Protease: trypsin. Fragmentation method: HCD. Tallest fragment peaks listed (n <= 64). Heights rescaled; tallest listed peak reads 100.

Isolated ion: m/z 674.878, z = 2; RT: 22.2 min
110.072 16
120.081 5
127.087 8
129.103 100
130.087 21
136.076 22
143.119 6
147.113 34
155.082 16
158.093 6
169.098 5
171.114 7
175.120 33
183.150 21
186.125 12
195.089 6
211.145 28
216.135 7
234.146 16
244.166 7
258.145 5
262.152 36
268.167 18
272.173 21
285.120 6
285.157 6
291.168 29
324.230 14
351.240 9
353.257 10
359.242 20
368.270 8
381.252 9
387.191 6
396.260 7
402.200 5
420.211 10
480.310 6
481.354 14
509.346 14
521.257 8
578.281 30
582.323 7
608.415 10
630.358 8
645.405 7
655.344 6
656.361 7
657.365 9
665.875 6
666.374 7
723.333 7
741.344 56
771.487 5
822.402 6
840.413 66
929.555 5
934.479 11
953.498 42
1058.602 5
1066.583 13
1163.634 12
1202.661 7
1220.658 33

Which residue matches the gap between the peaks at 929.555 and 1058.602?
The two peaks differ by 129.047; this matches glutamate (E), residue mass 129.043.

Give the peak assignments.
y_1 +K (147.11), y_2 +S (234.15), y_3 +G (291.17), y_4 +E (420.21), y_5 +T (521.26), y_6 +G (578.28), y_7 +Y (741.34), y_8 +V (840.41), y_9 +I (953.50), y_10 +L (1066.58), y_11 +P (1163.63), y_11++ (582.32), y_12 +G (1220.66), b_2 +KG (186.13), b_4 +PL (396.26), b_5 +I (509.35), b_6 +V (608.42), b_7 +Y (771.49), b_9 +GT (929.56), b_10 +E (1058.60), y_1-H2O (129.10), y_1-NH3 (130.09), y_2-H2O (216.14), y_4-H2O (402.20), y_7-H2O (723.33), y_8-H2O (822.40), b_2-NH3 (169.10), a_4 (368.27), a_5 (481.35), parent-H2O++ (665.88), parent-NH3++ (666.37), internal GP-CO (127.09), internal GP (155.08), internal PL-CO (183.15), internal PL (211.15), internal GPL (268.17), internal PLI (324.23), internal GPLI (381.25), Imm-Y (136.08)

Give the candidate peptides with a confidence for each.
{"KGPLIVYGTEGSK": "99%"}

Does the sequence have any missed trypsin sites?
The chain stayed uncut after K1, which makes 1.

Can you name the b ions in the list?
b2, b4, b5, b6, b7, b9 and b10.

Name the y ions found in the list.
y1, y2, y3, y4, y5, y6, y7, y8, y9, y10, y11 and y12.

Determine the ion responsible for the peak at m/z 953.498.
Peak at m/z 953.498, assigned y_9: the last 9 residues (IVYGTEGSK), charge 1+.